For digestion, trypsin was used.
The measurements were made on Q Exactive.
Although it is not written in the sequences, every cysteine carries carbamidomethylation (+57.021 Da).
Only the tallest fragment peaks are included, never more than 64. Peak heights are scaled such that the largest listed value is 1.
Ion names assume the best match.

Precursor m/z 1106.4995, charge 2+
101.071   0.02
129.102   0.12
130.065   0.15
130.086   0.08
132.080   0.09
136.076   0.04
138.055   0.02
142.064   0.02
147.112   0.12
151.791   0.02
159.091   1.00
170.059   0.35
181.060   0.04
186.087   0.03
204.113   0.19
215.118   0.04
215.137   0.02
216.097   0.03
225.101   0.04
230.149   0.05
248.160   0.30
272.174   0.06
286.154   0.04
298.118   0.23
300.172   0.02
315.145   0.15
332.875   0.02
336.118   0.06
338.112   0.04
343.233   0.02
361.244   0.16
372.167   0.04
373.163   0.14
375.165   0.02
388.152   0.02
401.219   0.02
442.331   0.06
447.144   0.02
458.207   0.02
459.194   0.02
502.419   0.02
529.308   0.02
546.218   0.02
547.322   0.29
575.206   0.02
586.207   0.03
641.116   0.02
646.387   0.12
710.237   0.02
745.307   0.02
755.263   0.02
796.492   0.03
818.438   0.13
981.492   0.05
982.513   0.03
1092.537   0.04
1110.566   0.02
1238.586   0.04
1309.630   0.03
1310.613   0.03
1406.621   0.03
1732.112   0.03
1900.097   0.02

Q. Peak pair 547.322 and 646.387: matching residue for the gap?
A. The spacing of 99.065 matches valine (V), whose residue mass is 99.068.

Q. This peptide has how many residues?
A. Residue count: 19.

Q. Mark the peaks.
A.
  147.112 y1 +K
  248.160 y2 +T
  361.244 y3 +L
  547.322 y4 +W
  646.387 y5 +V
  818.438 y7 +GD
  981.492 y8 +Y
  1238.586 y10 +EQ
  1309.630 y11 +A
  315.145 b2 +WQ
  372.167 b3 +G
  459.194 b4 +S
  129.102 y1-H2O
  130.086 y1-NH3
  230.149 y2-H2O
  343.233 y3-H2O
  529.308 y4-H2O
  1092.537 y9-NH3
  298.118 b2-NH3
  186.087 int. QG
  215.137 int. LT
  216.097 int. NT
  272.174 int. WL-CO
  286.154 int. VW
  300.172 int. WL
  336.118 int. YGD
  401.219 int. WLT
  101.071 Q immonium
  136.076 Y immonium
  159.091 W immonium

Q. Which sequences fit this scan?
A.
  WQGSDNTNAEQYGDVWLTK (confidence 0.99)

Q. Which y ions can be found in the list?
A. y1, y2, y3, y4, y5, y7, y8, y10 and y11.